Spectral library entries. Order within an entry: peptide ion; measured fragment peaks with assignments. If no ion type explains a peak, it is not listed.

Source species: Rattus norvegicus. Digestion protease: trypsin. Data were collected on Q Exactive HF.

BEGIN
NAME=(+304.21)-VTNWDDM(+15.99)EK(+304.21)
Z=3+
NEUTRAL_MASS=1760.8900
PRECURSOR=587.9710
picco 159.092 int. 59 Imm-W
picco 305.214 int. 33 intact tag
picco 376.288 int. 9 a1
picco 404.283 int. 36 b1
picco 451.320 int. 100 y1
picco 505.331 int. 21 b2
picco 562.352 int. 18 y2-H2O
picco 580.362 int. 39 y2
picco 591.380 int. 7 a3
picco 601.363 int. 6 b3-H2O
picco 619.374 int. 70 b3
picco 663.402 int. 7 y3-CH4SO
picco 727.398 int. 6 y3
picco 777.460 int. 6 a4
picco 778.423 int. 14 y4-CH4SO
picco 805.454 int. 7 b4
picco 842.423 int. 6 y4
picco 893.453 int. 8 y5-CH4SO
picco 920.480 int. 12 b5
picco 1018.481 int. 7 b6-NH3
picco 1035.507 int. 13 b6
END
Confidence: 99%

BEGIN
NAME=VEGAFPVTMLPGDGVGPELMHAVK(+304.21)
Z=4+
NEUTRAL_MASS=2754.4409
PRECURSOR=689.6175
picco 110.071 int. 49 Imm-H
picco 120.081 int. 56 Imm-F
picco 155.081 int. 20 PG internal
picco 169.133 int. 24 PV-CO internal
picco 197.128 int. 17 PV internal
picco 201.123 int. 27 a2
picco 205.101 int. 7 TM-CO internal
picco 209.103 int. 9 HA internal
picco 227.103 int. 10 PE internal
picco 229.118 int. 19 b2
picco 233.095 int. 8 TM internal
picco 258.108 int. 11 EGA internal
picco 270.109 int. 32 PGD internal
picco 280.166 int. 39 PVT-H2O internal
picco 284.124 int. 18 GPE internal
picco 286.140 int. 17 b3
picco 298.176 int. 33 PVT internal
picco 305.214 int. 12 intact tag
picco 327.130 int. 44 PGDG internal
picco 329.181 int. 6 a4
picco 340.143 int. 8 MHA internal
picco 340.187 int. 11 PEL internal
picco 357.177 int. 11 b4
picco 397.208 int. 8 GPEL internal
picco 405.176 int. 13 EGAF internal
picco 426.198 int. 14 PGDGV internal
picco 429.217 int. 21 PVTM internal
picco 451.320 int. 79 y1
picco 476.250 int. 15 a5
picco 504.246 int. 28 b5
picco 542.301 int. 11 PVTML internal
picco 550.388 int. 69 y2
picco 601.297 int. 22 b6
picco 621.426 int. 88 y3
picco 679.324 int. 7 PELMHA internal
picco 700.367 int. 12 b7
picco 758.485 int. 100 y4
picco 783.404 int. 35 b8-H2O
picco 801.414 int. 16 b8
picco 889.525 int. 42 y5
picco 932.451 int. 6 b9
picco 1002.609 int. 19 y6
picco 1228.704 int. 35 y8
picco 1285.726 int. 82 y9
picco 1384.795 int. 11 y10
picco 1441.816 int. 35 y11
picco 1556.845 int. 13 y12
picco 1613.862 int. 35 y13
picco 1692.904 int. 9 y14-H2O
picco 1710.916 int. 95 y14
END
Confidence: 99%

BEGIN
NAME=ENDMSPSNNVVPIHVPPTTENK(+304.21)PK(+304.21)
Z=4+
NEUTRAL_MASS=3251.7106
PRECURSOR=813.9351
picco 110.071 int. 8 Imm-H
picco 209.140 int. 1 HV-CO internal
picco 219.080 int. 2 MS internal
picco 226.082 int. 5 b2-H2O
picco 230.077 int. 1 ND internal
picco 237.134 int. 2 HV internal
picco 244.093 int. 1 b2
picco 299.134 int. 1 PSN internal
picco 305.214 int. 2 intact tag
picco 341.109 int. 11 b3-H2O
picco 348.203 int. 7 PIH internal
picco 359.120 int. 7 b3
picco 413.178 int. 3 PSNN internal
picco 447.271 int. 7 VPIH internal
picco 451.320 int. 3 y1
picco 512.247 int. 5 PSNNV internal
picco 547.861 int. 1 y4²⁺
picco 548.373 int. 8 y2
picco 559.182 int. 2 b5-H2O
picco 611.315 int. 4 PSNNVV internal
picco 980.675 int. 1 y3
picco 1324.807 int. 2 y6
picco 1425.860 int. 2 y7
picco 1522.908 int. 9 y8
picco 1601.946 int. 4 y9-H2O
picco 1619.961 int. 100 y9
picco 1719.029 int. 6 y10
picco 2066.226 int. 13 y13
picco 2658.509 int. 1 y19-H2O
END
Confidence: 99%

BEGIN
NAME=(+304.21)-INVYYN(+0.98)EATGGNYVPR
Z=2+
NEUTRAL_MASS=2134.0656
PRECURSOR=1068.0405
picco 112.087 int. 1 Imm-R-NH3
picco 136.076 int. 3 Imm-Y
picco 175.119 int. 3 y1
picco 255.145 int. 6 y2-NH3
picco 272.172 int. 10 y2
picco 305.214 int. 10 intact tag
picco 371.240 int. 2 y3
picco 390.304 int. 13 a1
picco 418.298 int. 25 b1
picco 504.347 int. 2 a2
picco 532.342 int. 22 b2
picco 534.303 int. 2 y4
picco 603.415 int. 9 a3
picco 631.320 int. 2 y5-NH3
picco 631.410 int. 23 b3
picco 648.346 int. 1 y5
picco 705.368 int. 2 y6
picco 762.389 int. 6 y7
picco 766.478 int. 4 a4
picco 794.473 int. 21 b4
picco 863.436 int. 4 y8
picco 929.540 int. 3 a5
picco 934.474 int. 17 y9
picco 957.536 int. 13 b5
picco 1045.506 int. 6 y10-H2O
picco 1059.535 int. 3 prec-NH3²⁺
picco 1063.517 int. 99 y10
picco 1072.564 int. 14 b6
picco 1161.524 int. 8 y11-NH3
picco 1178.543 int. 36 y11
picco 1201.605 int. 7 b7
picco 1272.643 int. 4 b8
picco 1341.607 int. 20 y12
picco 1373.690 int. 1 b9
picco 1504.670 int. 23 y13
picco 1601.782 int. 2 b12
picco 1603.740 int. 7 y14
picco 1700.758 int. 4 y15-NH3
picco 1717.781 int. 21 y15
picco 1764.837 int. 3 b13
picco 1863.913 int. 1 b14
picco 2135.073 int. 100 prec
END
Confidence: 99%

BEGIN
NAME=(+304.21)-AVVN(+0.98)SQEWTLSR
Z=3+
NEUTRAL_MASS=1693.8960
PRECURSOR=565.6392
picco 112.087 int. 2 Imm-R-NH3
picco 158.092 int. 5 y1-NH3
picco 159.092 int. 28 Imm-W
picco 175.071 int. 5 N(+0.98)S-CO internal
picco 175.119 int. 16 y1
picco 185.056 int. 5 N(+0.98)S-H2O internal
picco 187.144 int. 3 TL-CO internal
picco 198.087 int. 2 SQ-H2O internal
picco 201.123 int. 1 LS internal
picco 203.066 int. 5 N(+0.98)S internal
picco 215.103 int. 8 VN(+0.98) internal
picco 215.139 int. 2 TL internal
picco 216.098 int. 7 SQ internal
picco 240.098 int. 2 QE-H2O internal
picco 245.124 int. 8 y2-NH3
picco 258.108 int. 3 QE internal
picco 262.151 int. 13 y2
picco 270.124 int. 4 WT-H2O internal
picco 288.134 int. 4 WT internal
picco 305.214 int. 8 intact tag
picco 348.256 int. 6 a1
picco 358.209 int. 4 y3-NH3
picco 375.234 int. 11 y3
picco 376.252 int. 43 b1
picco 399.166 int. 3 EWT-H2O internal
picco 417.177 int. 1 EWT internal
picco 447.325 int. 9 a2
picco 458.272 int. 3 y4-H2O
picco 459.255 int. 2 y4-NH3
picco 475.320 int. 100 b2
picco 476.283 int. 39 y4
picco 546.393 int. 3 a3
picco 574.388 int. 45 b3
picco 644.352 int. 4 y5-H2O
picco 645.335 int. 3 y5-NH3
picco 662.362 int. 65 y5
picco 689.415 int. 54 b4
picco 748.452 int. 2 a5
picco 758.436 int. 10 b5-H2O
picco 773.392 int. 11 y6-H2O
picco 776.447 int. 11 b5
picco 791.404 int. 49 y6
picco 876.512 int. 2 a6
picco 886.495 int. 4 b6-H2O
picco 901.453 int. 4 y7-H2O
picco 902.436 int. 15 y7-NH3
picco 904.506 int. 6 b6
picco 919.462 int. 10 y7
picco 989.471 int. 3 y8-NH3
picco 1006.493 int. 9 y8
picco 1015.535 int. 2 b7-H2O
picco 1033.548 int. 8 b7
picco 1104.501 int. 4 y9-NH3
picco 1121.523 int. 7 y9
END
Confidence: 99%